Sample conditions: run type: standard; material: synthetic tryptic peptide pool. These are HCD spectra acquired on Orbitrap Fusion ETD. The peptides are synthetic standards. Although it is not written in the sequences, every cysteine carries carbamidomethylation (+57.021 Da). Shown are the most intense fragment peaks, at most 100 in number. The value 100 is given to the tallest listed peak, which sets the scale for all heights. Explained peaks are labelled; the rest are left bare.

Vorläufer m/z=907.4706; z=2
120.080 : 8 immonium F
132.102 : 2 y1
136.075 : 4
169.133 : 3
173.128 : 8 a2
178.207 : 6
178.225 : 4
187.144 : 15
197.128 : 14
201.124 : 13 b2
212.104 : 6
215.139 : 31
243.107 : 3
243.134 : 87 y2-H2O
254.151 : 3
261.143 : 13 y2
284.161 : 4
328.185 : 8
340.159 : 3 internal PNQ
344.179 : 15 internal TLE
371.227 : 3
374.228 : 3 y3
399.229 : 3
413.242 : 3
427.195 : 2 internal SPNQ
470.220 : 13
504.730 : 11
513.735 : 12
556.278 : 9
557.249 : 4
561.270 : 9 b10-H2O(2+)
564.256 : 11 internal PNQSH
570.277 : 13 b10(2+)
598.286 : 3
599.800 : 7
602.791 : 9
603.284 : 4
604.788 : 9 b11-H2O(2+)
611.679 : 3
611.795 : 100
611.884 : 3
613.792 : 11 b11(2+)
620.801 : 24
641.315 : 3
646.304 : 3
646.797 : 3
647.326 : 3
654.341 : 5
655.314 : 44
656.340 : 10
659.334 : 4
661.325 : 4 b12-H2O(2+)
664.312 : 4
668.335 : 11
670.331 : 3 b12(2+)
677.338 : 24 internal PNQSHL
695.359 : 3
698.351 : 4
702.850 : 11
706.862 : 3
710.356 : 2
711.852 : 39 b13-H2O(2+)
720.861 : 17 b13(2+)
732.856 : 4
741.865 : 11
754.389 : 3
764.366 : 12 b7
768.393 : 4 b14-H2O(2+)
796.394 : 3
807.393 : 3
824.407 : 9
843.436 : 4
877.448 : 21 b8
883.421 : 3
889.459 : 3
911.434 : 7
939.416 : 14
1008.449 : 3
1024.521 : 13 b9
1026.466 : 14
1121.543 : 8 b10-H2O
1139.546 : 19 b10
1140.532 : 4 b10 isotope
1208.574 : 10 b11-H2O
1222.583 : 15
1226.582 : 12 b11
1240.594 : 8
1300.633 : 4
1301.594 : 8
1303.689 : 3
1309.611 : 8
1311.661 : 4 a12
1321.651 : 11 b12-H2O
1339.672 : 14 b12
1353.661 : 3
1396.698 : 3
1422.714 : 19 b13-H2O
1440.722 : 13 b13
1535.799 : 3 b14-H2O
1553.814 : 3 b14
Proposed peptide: LSPNQSHLFDSLTLEL (very high)
Mods: none
Elemental formula: C81H128N20O27
Explained intensity: 45%
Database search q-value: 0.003
Precursor neutral mass: 1812.927 Da
Cleavage: one end was not made by the enzyme
Stretches of unproven order: L1-S2, P3-H7